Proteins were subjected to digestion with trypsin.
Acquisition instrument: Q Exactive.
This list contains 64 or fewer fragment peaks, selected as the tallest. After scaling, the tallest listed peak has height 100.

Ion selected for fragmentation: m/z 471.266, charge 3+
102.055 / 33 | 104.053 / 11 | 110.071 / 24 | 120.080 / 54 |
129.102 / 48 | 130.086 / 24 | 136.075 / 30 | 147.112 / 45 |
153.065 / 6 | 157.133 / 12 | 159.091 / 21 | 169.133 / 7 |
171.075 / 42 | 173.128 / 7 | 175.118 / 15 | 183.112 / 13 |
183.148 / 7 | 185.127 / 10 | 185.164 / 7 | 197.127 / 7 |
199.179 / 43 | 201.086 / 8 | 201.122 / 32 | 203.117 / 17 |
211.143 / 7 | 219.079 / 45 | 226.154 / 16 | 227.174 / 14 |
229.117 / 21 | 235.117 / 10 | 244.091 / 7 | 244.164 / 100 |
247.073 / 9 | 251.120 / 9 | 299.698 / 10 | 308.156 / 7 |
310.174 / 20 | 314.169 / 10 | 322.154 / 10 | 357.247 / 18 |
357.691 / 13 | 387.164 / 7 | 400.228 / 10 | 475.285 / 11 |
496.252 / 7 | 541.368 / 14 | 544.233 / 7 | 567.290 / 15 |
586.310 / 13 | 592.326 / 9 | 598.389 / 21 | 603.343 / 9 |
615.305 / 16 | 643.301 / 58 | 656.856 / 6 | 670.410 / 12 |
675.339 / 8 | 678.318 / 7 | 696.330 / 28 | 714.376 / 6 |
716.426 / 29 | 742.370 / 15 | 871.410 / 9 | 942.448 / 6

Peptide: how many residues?
It contains 12 residues.

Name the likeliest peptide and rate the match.
VEREEVEALLPK, probability 0.99

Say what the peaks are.
244.164 is y2; 643.301 is b5; 129.102 is y1-H2O; 147.112 is y1; 102.055 is imm(E); 201.122 is a2; 130.086 is y1-NH3; 229.117 is b2; 357.247 is y3; 615.305 is a5; 226.154 is y2-H2O; 742.370 is b6; 541.368 is y5; 670.410 is y6; 314.169 is int(EAL); 322.154 is b5^2; 871.410 is b7; 544.233 is int(EREE); 496.252 is b4-H2O; 714.376 is a6; 656.856 is y11^2; 942.448 is b8

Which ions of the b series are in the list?
b2, b5, b6, b7 and b8.

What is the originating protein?
POF1B helix-loop-helix domain-containing protein (pof1b, A0A671VND1), residues 46 to 57.